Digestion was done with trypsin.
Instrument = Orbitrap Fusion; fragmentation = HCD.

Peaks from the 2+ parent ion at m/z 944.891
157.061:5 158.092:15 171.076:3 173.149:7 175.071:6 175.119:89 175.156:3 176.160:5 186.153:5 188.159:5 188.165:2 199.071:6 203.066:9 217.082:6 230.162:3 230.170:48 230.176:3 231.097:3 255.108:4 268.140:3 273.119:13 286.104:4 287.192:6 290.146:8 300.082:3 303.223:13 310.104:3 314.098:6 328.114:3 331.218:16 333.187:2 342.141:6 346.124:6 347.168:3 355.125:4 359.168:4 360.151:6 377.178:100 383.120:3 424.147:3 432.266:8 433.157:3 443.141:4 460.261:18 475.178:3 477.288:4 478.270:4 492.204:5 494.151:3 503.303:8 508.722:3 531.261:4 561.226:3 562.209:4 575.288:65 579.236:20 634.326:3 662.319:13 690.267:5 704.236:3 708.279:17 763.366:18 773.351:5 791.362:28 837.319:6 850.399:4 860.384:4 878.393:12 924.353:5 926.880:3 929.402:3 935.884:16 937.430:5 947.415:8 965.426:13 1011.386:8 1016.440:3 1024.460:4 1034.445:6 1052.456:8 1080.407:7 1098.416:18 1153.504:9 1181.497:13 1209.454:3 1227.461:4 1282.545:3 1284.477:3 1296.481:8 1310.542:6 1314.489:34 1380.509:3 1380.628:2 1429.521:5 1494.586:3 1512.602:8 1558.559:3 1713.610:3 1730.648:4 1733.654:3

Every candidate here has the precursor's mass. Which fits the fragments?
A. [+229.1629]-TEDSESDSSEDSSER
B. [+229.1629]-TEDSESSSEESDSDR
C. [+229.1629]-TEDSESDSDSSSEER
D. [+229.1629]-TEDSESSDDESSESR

Option B. The b and y ions that match come to 13 for A, 25 for B, 13 for C and 15 for D.

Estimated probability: 99%
Ions assigned: 157.061 -> int SS-H2O, 158.092 -> y1-NH3+, 175.071 -> int SS, 175.119 -> y1+, 199.071 -> int SE-H2O, 203.066 -> int DS, 217.082 -> int SE, 230.170 -> tag ion, 273.119 -> y2-NH3+, 290.146 -> y2+, 303.223 -> a1+, 328.114 -> int SEE-H2O, 331.218 -> b1+, 346.124 -> int SEE, 359.168 -> y3-H2O+, 360.151 -> y3-NH3+, 377.178 -> y3+, 432.266 -> a2+, 433.157 -> int SSEE, 460.261 -> b2+, 475.178 -> y4-NH3+, 492.204 -> y4+, 561.226 -> y5-H2O+, 562.209 -> y5-NH3+, 575.288 -> b3+, 579.236 -> y5+, 634.326 -> a4+, 662.319 -> b4+, 690.267 -> y6-H2O+, 708.279 -> y6+, 763.366 -> a5+, 773.351 -> b5-H2O+, 791.362 -> b5+, 837.319 -> y7+, 850.399 -> a6+, 860.384 -> b6-H2O+, 878.393 -> b6+, 924.353 -> y8+, 935.884 -> p-H2O++, 937.430 -> a7+, 947.415 -> b7-H2O+, 965.426 -> b7+, 1011.386 -> y9+, 1024.460 -> a8+, 1034.445 -> b8-H2O+, 1052.456 -> b8+, 1080.407 -> y10-H2O+, 1098.416 -> y10+, 1153.504 -> a9+, 1181.497 -> b9+, 1209.454 -> y11-H2O+, 1227.461 -> y11+, 1282.545 -> a10+, 1296.481 -> y12-H2O+, 1310.542 -> b10+, 1314.489 -> y12+, 1429.521 -> y13+, 1494.586 -> b12-H2O+, 1512.602 -> b12+, 1558.559 -> y14+